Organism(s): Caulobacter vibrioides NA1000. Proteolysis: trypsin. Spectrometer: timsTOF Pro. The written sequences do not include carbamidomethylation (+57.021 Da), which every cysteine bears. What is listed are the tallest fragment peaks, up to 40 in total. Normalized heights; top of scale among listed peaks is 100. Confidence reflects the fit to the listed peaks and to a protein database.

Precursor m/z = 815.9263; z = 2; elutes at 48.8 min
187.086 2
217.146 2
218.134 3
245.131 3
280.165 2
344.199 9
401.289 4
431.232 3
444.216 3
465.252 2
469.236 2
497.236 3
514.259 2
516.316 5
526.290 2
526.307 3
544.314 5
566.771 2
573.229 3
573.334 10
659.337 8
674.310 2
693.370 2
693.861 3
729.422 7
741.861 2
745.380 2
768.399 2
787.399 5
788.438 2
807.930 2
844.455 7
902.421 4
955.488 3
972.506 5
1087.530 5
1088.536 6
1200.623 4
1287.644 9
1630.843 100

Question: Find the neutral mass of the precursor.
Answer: 1629.838 Da, the result of (m/z minus 1.00728) times 2.

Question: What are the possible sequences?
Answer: PFVSLDQDGVGDLIR - 99%

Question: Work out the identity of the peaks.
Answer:
1630.84 precursor
573.33 y5
1287.64 y12
344.20 b3
659.34 b6
844.46 y8
729.42 y7
1088.54 y10 isotope
1087.53 y10
787.40 b7
544.31 b5
516.32 y4
972.51 y9
401.29 y3
1200.62 y11
902.42 b8
693.86 y13^2
955.49 y9-NH3
526.31 b5-H2O
431.23 b4
245.13 b2

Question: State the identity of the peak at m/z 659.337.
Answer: The annotation at m/z 659.337 is b6, which stands for the first 6 residues (PFVSLD), charge 1+.